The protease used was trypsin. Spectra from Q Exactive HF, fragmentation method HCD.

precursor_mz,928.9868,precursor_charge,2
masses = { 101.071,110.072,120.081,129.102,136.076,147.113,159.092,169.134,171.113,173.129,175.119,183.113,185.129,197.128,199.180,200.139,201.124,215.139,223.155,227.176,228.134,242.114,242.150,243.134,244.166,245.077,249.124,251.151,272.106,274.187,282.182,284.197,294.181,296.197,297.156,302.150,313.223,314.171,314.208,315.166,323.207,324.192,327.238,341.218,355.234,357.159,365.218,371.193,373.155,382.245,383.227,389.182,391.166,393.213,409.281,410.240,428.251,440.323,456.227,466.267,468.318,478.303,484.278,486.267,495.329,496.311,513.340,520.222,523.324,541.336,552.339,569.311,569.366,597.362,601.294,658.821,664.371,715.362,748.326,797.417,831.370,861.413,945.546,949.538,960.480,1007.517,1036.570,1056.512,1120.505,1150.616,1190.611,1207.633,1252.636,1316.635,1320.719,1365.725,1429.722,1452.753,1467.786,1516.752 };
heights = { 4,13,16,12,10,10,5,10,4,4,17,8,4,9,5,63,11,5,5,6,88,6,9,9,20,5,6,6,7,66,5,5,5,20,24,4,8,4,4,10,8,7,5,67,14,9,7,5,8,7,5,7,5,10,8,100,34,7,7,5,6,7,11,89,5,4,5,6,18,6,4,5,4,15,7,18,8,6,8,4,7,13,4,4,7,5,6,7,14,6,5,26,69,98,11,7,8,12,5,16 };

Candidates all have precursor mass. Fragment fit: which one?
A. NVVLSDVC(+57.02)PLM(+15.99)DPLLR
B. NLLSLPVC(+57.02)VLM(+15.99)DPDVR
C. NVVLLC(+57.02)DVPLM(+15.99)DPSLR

B, NLLSLPVC(+57.02)VLM(+15.99)DPDVR. Tally of matched b and y ions: 1 for A, 17 for B and 1 for C.

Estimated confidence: confident
Interpreted peaks:
y1	175.12
y2	274.19
y4	486.27
y5	601.29
y6	748.33
y7	861.41
y8	960.48
y9	1120.51
y11	1316.64
y11^2+	658.82
y12	1429.72
y12^2+	715.36
y13	1516.75
b2	228.13
b3	341.22
b4	428.25
b5	541.34
y7-CH4SO	797.42
y9-CH4SO	1056.51
y11-CH4SO	1252.64
y12-CH4SO	1365.73
y13-CH4SO	1452.75
b3-H2O	323.21
b3-NH3	324.19
b4-H2O	410.24
b5-H2O	523.32
a2	200.14
a3	313.22
a5	513.34
int(PV-CO)	169.13
int(LS-CO)	173.13
int(LS-H2O)	183.11
int(PV)	197.13
int(LL-CO)	199.18
int(LS)	201.12
int(LL)	227.18
int(LLS-H2O)	296.20
int(LLS)	314.21
int(PVC(+57.02))	357.16
int(PVC(+57.02)V)	456.23
int(C(+57.02)VLM(+15.99))	520.22
int(PVC(+57.02)VL)	569.31